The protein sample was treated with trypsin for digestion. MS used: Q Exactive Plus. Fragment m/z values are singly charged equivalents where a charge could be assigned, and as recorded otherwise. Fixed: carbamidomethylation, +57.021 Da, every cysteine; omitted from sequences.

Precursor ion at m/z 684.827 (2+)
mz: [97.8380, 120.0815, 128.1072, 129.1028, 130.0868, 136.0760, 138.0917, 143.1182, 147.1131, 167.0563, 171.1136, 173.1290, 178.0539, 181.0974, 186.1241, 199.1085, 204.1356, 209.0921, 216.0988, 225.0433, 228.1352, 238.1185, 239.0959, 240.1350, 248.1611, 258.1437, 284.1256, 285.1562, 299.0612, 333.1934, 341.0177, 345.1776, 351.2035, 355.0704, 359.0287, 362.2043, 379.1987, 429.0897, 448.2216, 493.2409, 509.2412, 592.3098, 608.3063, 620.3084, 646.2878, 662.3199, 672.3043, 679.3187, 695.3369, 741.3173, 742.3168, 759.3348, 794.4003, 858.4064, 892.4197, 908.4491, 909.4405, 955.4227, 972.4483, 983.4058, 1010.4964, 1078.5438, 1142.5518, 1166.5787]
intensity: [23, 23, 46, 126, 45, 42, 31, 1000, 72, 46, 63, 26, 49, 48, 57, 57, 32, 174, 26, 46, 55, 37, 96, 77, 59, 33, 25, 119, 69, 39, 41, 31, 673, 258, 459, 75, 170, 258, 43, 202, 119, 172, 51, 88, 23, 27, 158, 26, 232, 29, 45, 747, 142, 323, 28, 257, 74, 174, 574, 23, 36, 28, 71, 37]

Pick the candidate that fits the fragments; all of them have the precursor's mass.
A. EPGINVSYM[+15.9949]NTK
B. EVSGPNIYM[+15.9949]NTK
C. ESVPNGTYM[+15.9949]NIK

A fits best. Counting the matched b and y ions gives 11 for A, 6 for B and 2 for C.

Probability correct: 99%
Fragment matches:
* 129.10 = y1-H2O
* 130.09 = y1-NH3
* 136.08 = imm. Y
* 143.12 = internal GI-CO
* 147.11 = y1
* 171.11 = internal GI
* 199.11 = a2
* 209.09 = b2-H2O
* 216.10 = internal NT
* 228.14 = internal IN
* 248.16 = y2
* 284.13 = b3
* 285.16 = internal GIN
* 345.18 = y3-NH3
* 362.20 = y3
* 379.20 = b4-H2O
* 493.24 = b5-H2O
* 509.24 = y4
* 592.31 = b6-H2O
* 608.31 = y5-CH4SO
* 620.31 = y11(2+)
* 672.30 = y5
* 695.34 = y6-CH4SO
* 741.32 = y6-H2O
* 742.32 = y6-NH3
* 759.33 = y6
* 858.41 = y7
* 908.45 = y8-CH4SO
* 955.42 = y8-NH3
* 972.45 = y8
* 1142.55 = y10